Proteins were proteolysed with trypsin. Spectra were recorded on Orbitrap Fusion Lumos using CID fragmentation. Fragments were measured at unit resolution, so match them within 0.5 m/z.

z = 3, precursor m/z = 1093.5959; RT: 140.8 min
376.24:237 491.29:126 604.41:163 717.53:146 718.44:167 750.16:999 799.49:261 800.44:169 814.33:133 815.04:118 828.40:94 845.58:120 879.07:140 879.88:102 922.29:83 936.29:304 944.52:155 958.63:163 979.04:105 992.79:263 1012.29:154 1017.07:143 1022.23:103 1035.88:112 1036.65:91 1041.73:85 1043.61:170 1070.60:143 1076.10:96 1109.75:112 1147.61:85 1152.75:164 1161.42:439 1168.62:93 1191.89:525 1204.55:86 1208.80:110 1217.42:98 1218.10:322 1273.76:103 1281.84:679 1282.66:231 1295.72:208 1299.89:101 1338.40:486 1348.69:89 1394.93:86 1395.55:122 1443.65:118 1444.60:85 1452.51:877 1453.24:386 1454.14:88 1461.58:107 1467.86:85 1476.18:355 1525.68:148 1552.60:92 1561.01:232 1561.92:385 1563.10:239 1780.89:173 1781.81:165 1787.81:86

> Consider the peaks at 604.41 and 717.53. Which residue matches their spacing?
The gap equals 113.12 and corresponds to leucine or isoleucine (L/I), which has a residue mass of 113.08.

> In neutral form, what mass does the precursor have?
It comes to 3277.766 Da, via (m/z − 1.00728) × 3.

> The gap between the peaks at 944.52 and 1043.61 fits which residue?
That is a gap of 99.09, so it matches valine (V) (residue mass 99.07).

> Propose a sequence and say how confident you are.
[TMT6plex]-VC[Carbamidomethyl]TQLLVSRPDEENISSYLQLIDK[TMT6plex]
Match confidence: confident, 99%

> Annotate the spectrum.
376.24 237 y_1
491.29 126 y_2
604.41 163 y_3
717.53 146 y_4
718.44 167 b_4
750.16 999 b_11²⁺
799.49 261 ?
800.44 169 ?
814.33 133 b_12²⁺ or b_5-NH3
815.04 118 ?
828.40 94 ?
845.58 120 y_5
879.07 140 b_13²⁺
879.88 102 ?
922.29 83 ?
936.29 304 b_14²⁺
944.52 155 b_6
958.63 163 y_6
979.04 105 ?
992.79 263 b_15²⁺
1012.29 154 ?
1017.07 143 ?
1022.23 103 ?
1035.88 112 b_16²⁺
1036.65 91 ?
1041.73 85 ?
1043.61 170 b_7
1070.60 143 b_17-H2O²⁺
1076.10 96 ?
1109.75 112 y_17-H2O²⁺
1147.61 85 ?
1152.75 164 ?
1161.42 439 b_18²⁺
1168.62 93 y_18²⁺
1191.89 525 ?
1204.55 86 ?
1208.80 110 y_8 or b_19-H2O²⁺
1217.42 98 ?
1218.10 322 b_19²⁺
1273.76 103 ?
1281.84 679 b_20²⁺
1282.66 231 ?
1295.72 208 y_9
1299.89 101 ?
1338.40 486 b_21²⁺
1348.69 89 ?
1394.93 86 b_22²⁺
1395.55 122 ?
1443.65 118 ?
1444.60 85 ?
1452.51 877 b_23²⁺
1453.24 386 ?
1454.14 88 ?
1461.58 107 ?
1467.86 85 ?
1476.18 355 y_23²⁺
1525.68 148 ?
1552.60 92 ?
1561.01 232 ?
1561.92 385 ?
1563.10 239 ?
1780.89 173 y_13
1781.81 165 y_13 M+1
1787.81 86 ?